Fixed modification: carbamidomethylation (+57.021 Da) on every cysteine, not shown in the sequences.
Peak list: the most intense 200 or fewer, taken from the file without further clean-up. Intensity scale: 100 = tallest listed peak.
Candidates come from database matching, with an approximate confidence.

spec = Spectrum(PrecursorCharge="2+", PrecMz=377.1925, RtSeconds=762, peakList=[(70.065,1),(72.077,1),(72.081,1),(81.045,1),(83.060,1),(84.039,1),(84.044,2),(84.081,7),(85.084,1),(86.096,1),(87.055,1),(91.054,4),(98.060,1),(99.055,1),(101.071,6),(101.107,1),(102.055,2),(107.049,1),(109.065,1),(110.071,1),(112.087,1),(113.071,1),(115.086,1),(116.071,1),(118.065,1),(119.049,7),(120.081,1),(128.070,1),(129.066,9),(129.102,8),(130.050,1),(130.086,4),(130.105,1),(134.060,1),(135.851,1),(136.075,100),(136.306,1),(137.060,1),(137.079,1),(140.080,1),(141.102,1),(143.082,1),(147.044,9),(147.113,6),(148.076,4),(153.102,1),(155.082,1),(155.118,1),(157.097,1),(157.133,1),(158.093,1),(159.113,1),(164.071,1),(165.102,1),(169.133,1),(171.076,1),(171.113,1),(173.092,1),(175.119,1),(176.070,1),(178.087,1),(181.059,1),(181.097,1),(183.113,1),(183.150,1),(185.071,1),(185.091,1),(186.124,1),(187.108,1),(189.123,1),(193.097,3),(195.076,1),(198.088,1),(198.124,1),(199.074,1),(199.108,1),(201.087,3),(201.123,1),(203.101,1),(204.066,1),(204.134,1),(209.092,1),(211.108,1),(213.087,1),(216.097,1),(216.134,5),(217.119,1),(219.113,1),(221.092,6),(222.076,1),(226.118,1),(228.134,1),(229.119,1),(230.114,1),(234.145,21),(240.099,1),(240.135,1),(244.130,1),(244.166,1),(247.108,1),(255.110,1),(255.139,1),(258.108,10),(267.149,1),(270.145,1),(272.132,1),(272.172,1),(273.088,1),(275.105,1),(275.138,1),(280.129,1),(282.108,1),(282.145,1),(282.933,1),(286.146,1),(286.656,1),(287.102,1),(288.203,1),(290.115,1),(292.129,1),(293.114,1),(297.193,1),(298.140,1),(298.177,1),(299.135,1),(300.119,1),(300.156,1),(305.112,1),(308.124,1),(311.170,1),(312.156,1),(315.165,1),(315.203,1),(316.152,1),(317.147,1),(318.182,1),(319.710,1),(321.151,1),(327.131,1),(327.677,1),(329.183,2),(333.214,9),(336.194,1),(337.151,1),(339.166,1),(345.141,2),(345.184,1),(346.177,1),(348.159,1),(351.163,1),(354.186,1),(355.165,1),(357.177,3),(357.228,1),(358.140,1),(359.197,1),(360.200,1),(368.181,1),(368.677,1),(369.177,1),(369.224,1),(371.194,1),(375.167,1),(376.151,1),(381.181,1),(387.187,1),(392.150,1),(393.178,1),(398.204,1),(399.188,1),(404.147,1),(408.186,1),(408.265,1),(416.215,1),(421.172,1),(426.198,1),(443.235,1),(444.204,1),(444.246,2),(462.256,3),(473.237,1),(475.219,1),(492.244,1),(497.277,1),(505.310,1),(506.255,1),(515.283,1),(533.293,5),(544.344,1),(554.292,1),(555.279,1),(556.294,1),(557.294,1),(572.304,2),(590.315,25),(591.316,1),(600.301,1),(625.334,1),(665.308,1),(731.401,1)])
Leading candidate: YGAEVSK
Assignment confidence: firm, 99%
Next best: none found
PTMs: none
Molecular formula: C33H52N8O12
Intensity explained: 79%
Cleavages seen: 6 of 6
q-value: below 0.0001
Measured neutral mass: 752.370 Da
Peak labels:
- imm(Y), 136.075
- y6, 590.315
- y2, 234.145
- int GAE, 258.108
- y3, 333.214
- int GA, 129.066
- y1-H2O, 129.102
- imm(K-NH3), 84.081
- y1, 147.113
- b2, 221.092
- int GA-CO, 101.071
- y5, 533.293
- y2-H2O, 216.134
- y1-NH3, 130.086
- a2, 193.097
- y4, 462.256
- int AE, 201.087
- int GAEV, 357.177
- imm(E), 102.055
- y4-H2O, 444.246
- imm(E-H2O), 84.044
- y6-H2O, 572.304
- imm(V), 72.081
- int VS, 187.108
- int AE-CO, 173.092
- b3, 292.129
- int EVS-H2O, 298.140
- int EV-CO, 201.123
- int EV, 229.119
- int AEV, 300.156
- y3-H2O, 315.203
- b4, 421.172
- y2-NH3, 217.119
- int VS-CO, 159.113
- int AEVS, 387.187
- int EVS, 316.152
- y5-H2O, 515.283
- a4, 393.178
- imm(K), 101.107
- int EV-H2O, 211.108
- imm(Y) iso1, 137.079
- int GAE-H2O, 240.099
- imm(K-NH3) iso1, 85.084
- y1-H2O iso1, 130.105
- int AEV-H2O, 282.145
- y6 iso1, 591.316
- precursor-NH3++, 368.677
- y5++, 267.149
- y6-H2O++, 286.656

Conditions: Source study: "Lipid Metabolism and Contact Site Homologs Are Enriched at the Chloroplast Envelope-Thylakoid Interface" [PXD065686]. The sample was sourced from Lathyrus oleraceus. Recorded for this sample: material: chloroplast membrane fraction; extract: sucrose gradient membrane fraction, in-gel tryptic digest. Cleaved with trypsin. Mass spectrometer used: Orbitrap Eclipse.